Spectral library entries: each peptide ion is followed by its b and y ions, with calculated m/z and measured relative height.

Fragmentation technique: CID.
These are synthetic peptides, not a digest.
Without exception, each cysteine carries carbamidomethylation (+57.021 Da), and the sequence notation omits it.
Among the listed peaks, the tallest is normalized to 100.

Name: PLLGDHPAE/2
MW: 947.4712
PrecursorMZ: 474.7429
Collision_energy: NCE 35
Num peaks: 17
211.1441 32 b2
219.0975 2 y2
316.1503 28 y3
317.1714 4 b6 2+
324.2282 8 b3
365.6978 5 b7 2+
381.2496 2 b4
401.2163 41 b8 2+
426.2165 1 y8 2+
453.2092 4 y4
496.2766 4 b5
568.2361 8 y5
625.2576 35 y6
633.3355 36 b6
738.3417 100 y7
801.4254 3 b8
851.4258 11 y8

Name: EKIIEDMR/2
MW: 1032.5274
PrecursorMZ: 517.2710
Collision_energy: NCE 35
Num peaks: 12
175.1190 16 y1
306.1594 100 y2
307.1814 11 b5 2+
371.2289 21 b3
421.1864 11 y3
452.7497 11 y7 2+
484.3130 11 b4
550.2289 21 y4
663.3130 37 y5
728.3825 79 b6
776.3971 47 y6
859.4230 16 b7

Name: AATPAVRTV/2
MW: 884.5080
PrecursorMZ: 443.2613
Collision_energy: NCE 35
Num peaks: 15
143.0815 3 b2
219.1339 2 y2
244.1292 45 b3
321.7003 82 y6 2+
372.2242 87 y7 2+
375.2350 9 y3
384.7218 3 b8 2+
412.2191 3 b5
474.3035 6 y4
511.2875 5 b6
545.3406 8 y5
642.3933 100 y6
667.3886 3 b7
743.4410 6 y7
768.4363 2 b8

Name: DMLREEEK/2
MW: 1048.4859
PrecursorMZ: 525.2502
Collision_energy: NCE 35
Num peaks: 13
247.0747 4 b2
258.6336 3 b4 2+
276.1554 25 y2
402.2165 5 y6 2+
405.1980 3 y3
467.7368 100 y7 2+
516.2599 29 b4
534.2406 2 y4
645.3025 12 b5
690.3417 5 y5
774.3451 86 b6
803.4258 7 y6
903.3876 38 b7

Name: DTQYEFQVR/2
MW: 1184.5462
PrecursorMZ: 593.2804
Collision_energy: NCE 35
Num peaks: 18
175.1190 11 y1
217.0819 5 b2
274.1874 21 y2
275.1608 4 y4 2+
345.1405 16 b3
402.2459 36 y3
421.2138 2 y6 2+
485.2431 68 y7 2+
508.2038 43 b4
535.7669 18 y8 2+
549.3143 79 y4
637.2464 30 b5
678.3569 75 y5
784.3148 18 b6
841.4203 100 y6
912.3734 12 b7
969.4789 11 y7
1011.4418 25 b8

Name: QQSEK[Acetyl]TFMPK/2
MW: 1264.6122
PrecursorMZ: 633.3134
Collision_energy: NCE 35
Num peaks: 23
244.1656 100 y2
257.1244 9 b2
344.1565 1 b3
372.6798 1 b6 2+
375.2061 63 y3
446.2140 4 b7 2+
461.7388 2 y7 2+
473.1991 14 b4
505.2548 32 y8 2+
511.7342 3 b8 2+
522.2745 34 y4
560.2606 5 b9 2+
569.2841 8 y9 2+
623.3221 97 y5
643.3046 2 b5
744.3522 3 b6
793.4277 59 y6
891.4207 3 b7
922.4703 12 y7
1009.5023 55 y8
1022.4612 16 b8
1119.5139 4 b9
1137.5609 5 y9